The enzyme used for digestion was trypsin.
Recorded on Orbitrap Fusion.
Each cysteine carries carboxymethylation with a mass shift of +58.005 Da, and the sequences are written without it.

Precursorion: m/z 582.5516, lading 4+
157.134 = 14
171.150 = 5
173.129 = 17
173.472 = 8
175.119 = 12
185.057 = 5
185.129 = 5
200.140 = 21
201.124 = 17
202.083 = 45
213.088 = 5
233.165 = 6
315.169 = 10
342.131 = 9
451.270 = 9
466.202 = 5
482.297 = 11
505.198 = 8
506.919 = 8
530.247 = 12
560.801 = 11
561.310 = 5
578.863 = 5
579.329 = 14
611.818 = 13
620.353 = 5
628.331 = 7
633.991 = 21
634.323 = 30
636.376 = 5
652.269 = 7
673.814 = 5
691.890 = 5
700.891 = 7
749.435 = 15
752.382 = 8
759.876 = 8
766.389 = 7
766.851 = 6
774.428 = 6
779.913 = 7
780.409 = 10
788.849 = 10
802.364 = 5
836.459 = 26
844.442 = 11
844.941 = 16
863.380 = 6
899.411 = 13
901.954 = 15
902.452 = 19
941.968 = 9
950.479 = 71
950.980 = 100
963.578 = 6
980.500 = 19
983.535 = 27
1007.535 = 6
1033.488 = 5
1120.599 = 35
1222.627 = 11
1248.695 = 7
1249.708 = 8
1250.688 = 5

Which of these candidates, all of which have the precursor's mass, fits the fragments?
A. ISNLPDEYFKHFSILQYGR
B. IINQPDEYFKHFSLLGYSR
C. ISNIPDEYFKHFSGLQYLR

ISNIPDEYFKHFSGLQYLR, choice C. Number of matched b and y ions: 14 for A, 1 for B and 16 for C.

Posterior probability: 99%
Fragment assignments:
- y1, 175.119
- y3, 451.270
- y4, 579.329
- y6, 749.435
- y7, 836.459
- y8, 983.535
- y9, 1120.599
- y9²⁺, 560.801
- y10, 1248.695
- y12²⁺, 779.913
- y13²⁺, 844.442
- y14²⁺, 901.954
- y15²⁺, 950.479
- y15³⁺, 633.991
- b2, 201.124
- b3, 315.169
- y15-NH3²⁺, 941.968
- a2, 173.129
- internal-PDE, 342.131
- internal-PDEY, 505.198
- internal-PDEYF, 652.269
- y15³⁺+i, 634.323
- y12²⁺+i, 780.409
- y13²⁺+i, 844.941
- y14²⁺+i, 902.452
- y15²⁺+i, 950.980
- y10+i, 1249.708